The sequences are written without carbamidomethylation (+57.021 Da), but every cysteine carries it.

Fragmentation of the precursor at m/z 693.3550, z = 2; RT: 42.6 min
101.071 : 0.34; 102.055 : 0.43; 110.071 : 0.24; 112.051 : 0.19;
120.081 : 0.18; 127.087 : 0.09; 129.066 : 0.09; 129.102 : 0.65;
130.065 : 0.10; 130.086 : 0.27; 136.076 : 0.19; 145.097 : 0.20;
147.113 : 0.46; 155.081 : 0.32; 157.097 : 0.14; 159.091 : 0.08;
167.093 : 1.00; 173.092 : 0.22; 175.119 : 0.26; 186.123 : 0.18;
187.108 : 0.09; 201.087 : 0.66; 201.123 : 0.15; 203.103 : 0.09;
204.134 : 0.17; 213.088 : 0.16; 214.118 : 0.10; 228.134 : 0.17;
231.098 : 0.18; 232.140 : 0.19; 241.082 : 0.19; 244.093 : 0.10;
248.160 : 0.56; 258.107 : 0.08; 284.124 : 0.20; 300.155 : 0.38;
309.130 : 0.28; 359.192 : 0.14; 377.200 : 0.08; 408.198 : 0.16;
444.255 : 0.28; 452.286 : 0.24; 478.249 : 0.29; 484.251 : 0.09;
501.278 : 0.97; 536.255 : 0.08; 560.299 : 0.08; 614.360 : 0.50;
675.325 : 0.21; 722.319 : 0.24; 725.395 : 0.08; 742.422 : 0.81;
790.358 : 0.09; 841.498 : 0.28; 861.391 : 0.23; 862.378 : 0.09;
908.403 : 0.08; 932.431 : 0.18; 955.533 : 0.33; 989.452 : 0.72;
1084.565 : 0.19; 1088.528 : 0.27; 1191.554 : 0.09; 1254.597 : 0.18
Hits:
* ATEENVQLGPATR (secure, 99%)
Mods: none
Elemental formula: C57H96N18O22
Mass error: +0.6 ppm
Cleavages seen: 9 of 12
From protein: 40S ribosomal protein S14 (D9Q98_008351, A0A9D4TGK6)
Protein's organism: Chlorella vulgaris
Measured neutral mass: 1384.695 Da
Peaks accounted for:
101.071 : 0.34 (imm(Q)); 102.055 : 0.43 (imm(E)); 110.071 : 0.24 (none); 112.051 : 0.19 (none);
120.081 : 0.18 (none); 127.087 : 0.09 (none); 129.066 : 0.09 (none); 129.102 : 0.65 (none);
130.065 : 0.10 (none); 130.086 : 0.27 (none); 136.076 : 0.19 (none); 145.097 : 0.20 (a2);
147.113 : 0.46 (none); 155.081 : 0.32 (b2-H2O); 157.097 : 0.14 (none); 159.091 : 0.08 (none);
167.093 : 1.00 (none); 173.092 : 0.22 (b2); 175.119 : 0.26 (y1); 186.123 : 0.18 (none);
187.108 : 0.09 (none); 201.087 : 0.66 (none); 201.123 : 0.15 (none); 203.103 : 0.09 (none);
204.134 : 0.17 (none); 213.088 : 0.16 (none); 214.118 : 0.10 (none); 228.134 : 0.17 (none);
231.098 : 0.18 (none); 232.140 : 0.19 (none); 241.082 : 0.19 (none); 244.093 : 0.10 (none);
248.160 : 0.56 (none); 258.107 : 0.08 (none); 284.124 : 0.20 (b3-H2O); 300.155 : 0.38 (none);
309.130 : 0.28 (none); 359.192 : 0.14 (none); 377.200 : 0.08 (none); 408.198 : 0.16 (none);
444.255 : 0.28 (y4); 452.286 : 0.24 (none); 478.249 : 0.29 (none); 484.251 : 0.09 (y5-NH3);
501.278 : 0.97 (y5); 536.255 : 0.08 (none); 560.299 : 0.08 (none); 614.360 : 0.50 (y6);
675.325 : 0.21 (none); 722.319 : 0.24 (none); 725.395 : 0.08 (y7-NH3); 742.422 : 0.81 (y7);
790.358 : 0.09 (none); 841.498 : 0.28 (y8); 861.391 : 0.23 (none); 862.378 : 0.09 (none);
908.403 : 0.08 (none); 932.431 : 0.18 (none); 955.533 : 0.33 (y9); 989.452 : 0.72 (none);
1084.565 : 0.19 (y10); 1088.528 : 0.27 (none); 1191.554 : 0.09 (none); 1254.597 : 0.18 (none)

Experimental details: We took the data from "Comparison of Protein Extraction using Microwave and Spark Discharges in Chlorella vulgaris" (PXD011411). Sampled organism(s): Chlorella vulgaris. Recorded for this sample: material: whole cells; treatment: spark discharge; extract: pellet; time: directly processed. Enzyme used for proteolysis: trypsin. Fragment spectra were generated by HCD and measured on Q Exactive.